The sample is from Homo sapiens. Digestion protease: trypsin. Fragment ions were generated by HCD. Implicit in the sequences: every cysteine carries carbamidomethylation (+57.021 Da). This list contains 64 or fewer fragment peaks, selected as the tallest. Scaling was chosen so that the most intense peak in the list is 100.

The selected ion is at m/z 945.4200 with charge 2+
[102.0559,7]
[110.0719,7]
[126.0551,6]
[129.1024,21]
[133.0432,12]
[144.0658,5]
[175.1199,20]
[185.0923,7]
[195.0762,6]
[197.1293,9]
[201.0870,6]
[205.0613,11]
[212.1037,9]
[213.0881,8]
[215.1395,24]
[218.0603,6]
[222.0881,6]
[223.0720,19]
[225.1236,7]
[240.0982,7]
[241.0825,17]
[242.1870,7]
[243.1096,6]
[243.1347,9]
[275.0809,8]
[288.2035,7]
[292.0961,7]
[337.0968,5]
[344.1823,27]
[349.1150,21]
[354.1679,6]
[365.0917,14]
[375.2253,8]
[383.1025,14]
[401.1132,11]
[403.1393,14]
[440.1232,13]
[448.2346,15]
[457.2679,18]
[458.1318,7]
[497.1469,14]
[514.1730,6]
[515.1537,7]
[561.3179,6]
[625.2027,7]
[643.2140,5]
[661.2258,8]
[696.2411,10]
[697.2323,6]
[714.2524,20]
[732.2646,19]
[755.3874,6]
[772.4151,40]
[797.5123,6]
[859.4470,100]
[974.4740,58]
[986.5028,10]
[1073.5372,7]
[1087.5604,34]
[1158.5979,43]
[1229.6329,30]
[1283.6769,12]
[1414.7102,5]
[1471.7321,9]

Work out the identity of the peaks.
102.0559 imm. E
133.0432 imm. C(cam)
144.0658 a1
175.1199 y1
185.0923 internal SP
212.1037 internal PN
218.0603 internal CG
241.0825 b2-H2O
243.1096 internal GGQ
275.0809 internal CGG
288.2035 y2
401.1132 b3-H2O
403.1393 internal CGGQ
448.2346 y3
458.1318 b4-H2O
515.1537 b5-H2O
561.3179 y4
643.2140 b6-H2O
661.2258 b6
714.2524 b7-H2O
732.2646 b7
755.3874 y6-NH3
772.4151 y6
859.4470 y7
974.4740 y8
1087.5604 y9
1158.5979 y10
1229.6329 y11
1414.7102 y13
1471.7321 y14

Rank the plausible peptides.
[Acetyl]-ESCGGQAAIDSPNLCLR
Certainty: high, 90%
Other possibilities: none in contention

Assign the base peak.
Identity of m/z 859.4470: y7 - the last 7 residues (SPNLCLR), charge 1+.

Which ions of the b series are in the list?
b6 and b7.